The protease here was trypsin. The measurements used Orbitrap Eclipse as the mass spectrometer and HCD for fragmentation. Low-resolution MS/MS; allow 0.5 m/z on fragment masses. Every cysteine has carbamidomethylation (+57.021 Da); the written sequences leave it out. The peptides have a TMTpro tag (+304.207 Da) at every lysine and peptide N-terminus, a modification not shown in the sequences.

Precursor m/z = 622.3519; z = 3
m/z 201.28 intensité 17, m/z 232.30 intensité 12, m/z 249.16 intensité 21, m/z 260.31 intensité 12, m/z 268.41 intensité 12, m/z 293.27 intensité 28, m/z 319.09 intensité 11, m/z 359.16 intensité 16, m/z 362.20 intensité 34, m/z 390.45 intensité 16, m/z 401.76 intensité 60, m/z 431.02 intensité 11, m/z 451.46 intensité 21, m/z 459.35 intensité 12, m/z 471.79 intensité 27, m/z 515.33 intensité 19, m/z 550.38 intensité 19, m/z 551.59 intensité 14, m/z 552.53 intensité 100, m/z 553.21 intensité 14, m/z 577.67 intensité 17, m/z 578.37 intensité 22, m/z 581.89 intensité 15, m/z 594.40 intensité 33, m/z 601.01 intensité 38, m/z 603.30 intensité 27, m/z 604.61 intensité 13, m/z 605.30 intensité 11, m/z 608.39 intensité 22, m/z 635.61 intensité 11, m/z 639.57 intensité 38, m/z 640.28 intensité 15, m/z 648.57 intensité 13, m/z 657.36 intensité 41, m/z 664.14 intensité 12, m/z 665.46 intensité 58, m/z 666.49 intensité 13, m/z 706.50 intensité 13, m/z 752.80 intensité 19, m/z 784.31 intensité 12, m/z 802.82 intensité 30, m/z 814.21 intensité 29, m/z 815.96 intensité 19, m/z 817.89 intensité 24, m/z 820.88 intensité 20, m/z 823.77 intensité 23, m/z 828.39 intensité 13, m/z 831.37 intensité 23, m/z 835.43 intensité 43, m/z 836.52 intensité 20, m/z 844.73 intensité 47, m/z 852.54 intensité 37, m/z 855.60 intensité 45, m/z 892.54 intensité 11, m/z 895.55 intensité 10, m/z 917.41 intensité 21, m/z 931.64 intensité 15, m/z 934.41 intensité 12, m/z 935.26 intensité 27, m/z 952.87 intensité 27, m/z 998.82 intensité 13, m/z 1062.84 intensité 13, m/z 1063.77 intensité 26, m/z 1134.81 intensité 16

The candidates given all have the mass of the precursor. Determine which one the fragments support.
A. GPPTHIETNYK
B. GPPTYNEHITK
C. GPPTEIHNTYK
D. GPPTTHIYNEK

Select B (GPPTYNEHITK).

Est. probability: 99%
What each peak is:
552.53: y2
401.76: b5-H2O 2+ or y4 2+
665.46: y3
657.36: b9 2+ or b4
601.01: b8 2+
362.20: b1
1063.77: b7
451.46: y1
752.80: y10 2+
931.64: y5
666.49: y3 13C
648.57: b9-H2O 2+ or y3-NH3
934.41: b6
459.35: b2
605.30: y7 2+